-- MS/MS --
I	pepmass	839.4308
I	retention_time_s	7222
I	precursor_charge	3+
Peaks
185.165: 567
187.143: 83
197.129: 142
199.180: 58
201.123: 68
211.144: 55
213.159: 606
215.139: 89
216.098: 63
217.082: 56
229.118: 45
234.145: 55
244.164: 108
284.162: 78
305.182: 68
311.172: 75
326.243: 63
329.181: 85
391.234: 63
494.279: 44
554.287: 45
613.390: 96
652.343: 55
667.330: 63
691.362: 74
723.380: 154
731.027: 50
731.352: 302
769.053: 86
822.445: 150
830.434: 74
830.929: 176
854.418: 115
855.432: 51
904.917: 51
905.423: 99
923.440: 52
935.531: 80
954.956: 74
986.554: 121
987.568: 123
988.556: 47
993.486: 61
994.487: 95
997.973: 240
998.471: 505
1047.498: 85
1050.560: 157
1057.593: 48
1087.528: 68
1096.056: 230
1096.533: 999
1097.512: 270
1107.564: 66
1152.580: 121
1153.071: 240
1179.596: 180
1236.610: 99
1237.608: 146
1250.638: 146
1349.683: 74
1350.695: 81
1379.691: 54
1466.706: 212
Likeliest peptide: VILPVSVDEYQVGQLYSVAEASK, carrying a sodium ion in place of a proton (+21.982 Da) at an undetermined site (good, 90%)
Source protein: Phosphatidylinositol transfer protein alpha isoform (Pitpna, A0A9J7GF23)
Location: 24-46
Protein's organism: Cricetulus griseus
Fragment ions: a2 185.165, b2 213.159, y2 234.145, internal-PVS 284.162, y3 305.182, b3 326.243, y7 691.362, y8 854.418, y16²⁺ 904.917, y16²⁺+i 905.423, y18²⁺ 997.973, y18²⁺+i 998.471, y19²⁺ 1047.498, y20-NH3²⁺ 1087.528, y11 1152.580, y13 1379.691

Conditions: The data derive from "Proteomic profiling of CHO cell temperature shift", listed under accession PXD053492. The origin of the sample is Cricetulus griseus. Conditions of this sample: strain: CHO-K1 (monoclonal antibody producing); material: cells; medium: SFM-II; treatment: 37 °C (no shift). Proteolytic enzyme: trypsin. The peptide ions were fragmented by HCD; the mass spectrometer was Orbitrap Eclipse.